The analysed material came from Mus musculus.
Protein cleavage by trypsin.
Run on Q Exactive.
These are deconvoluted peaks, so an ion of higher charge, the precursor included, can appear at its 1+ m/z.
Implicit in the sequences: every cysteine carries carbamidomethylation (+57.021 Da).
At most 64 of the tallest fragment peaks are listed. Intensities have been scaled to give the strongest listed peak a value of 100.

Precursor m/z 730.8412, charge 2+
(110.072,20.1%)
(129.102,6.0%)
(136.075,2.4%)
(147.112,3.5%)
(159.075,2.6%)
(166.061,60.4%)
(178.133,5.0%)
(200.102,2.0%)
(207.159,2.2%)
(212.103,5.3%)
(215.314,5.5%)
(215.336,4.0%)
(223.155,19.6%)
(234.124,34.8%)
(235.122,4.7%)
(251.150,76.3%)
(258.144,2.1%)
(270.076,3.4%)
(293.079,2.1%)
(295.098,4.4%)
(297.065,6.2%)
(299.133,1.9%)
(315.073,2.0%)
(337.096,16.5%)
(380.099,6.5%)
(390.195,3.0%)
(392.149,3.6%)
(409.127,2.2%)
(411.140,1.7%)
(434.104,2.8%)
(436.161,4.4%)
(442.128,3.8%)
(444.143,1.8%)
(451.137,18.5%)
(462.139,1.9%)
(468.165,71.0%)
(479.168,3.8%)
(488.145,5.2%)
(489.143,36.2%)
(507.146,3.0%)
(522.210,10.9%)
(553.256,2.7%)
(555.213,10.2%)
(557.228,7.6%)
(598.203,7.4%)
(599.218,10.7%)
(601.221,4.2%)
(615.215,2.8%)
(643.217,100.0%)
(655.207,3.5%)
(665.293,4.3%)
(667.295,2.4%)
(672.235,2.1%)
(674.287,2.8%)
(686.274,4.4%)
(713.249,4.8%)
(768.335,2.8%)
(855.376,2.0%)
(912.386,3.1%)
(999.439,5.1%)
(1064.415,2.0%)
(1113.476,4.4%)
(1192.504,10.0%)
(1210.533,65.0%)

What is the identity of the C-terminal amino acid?
Lysine, i.e. K.

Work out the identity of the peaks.
147.112 is y1 +K; 390.195 is y3 +NE; 553.256 is y4 +Y; 667.295 is y5 +N; 768.335 is y6 +T; 855.376 is y7 +S; 912.386 is y8 +G; 999.439 is y9 +S; 1113.476 is y10 +N; 1210.533 is y11 +P; 674.287 is y12++ +H; 251.150 is b2 +IH; 129.102 is y1-H2O; 258.144 is y2-H2O; 1192.504 is y11-H2O; 665.293 is y12-H2O++; 223.155 is a2; 299.133 is PNS internal; 110.072 is immonium H; 136.075 is immonium Y

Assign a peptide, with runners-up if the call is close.
#1 IHPNSGSTNYNEK (confidence 0.99)

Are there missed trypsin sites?
None were missed.

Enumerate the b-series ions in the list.
b2.

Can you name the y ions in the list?
y1, y3, y4, y5, y6, y7, y8, y9, y10, y11 and y12.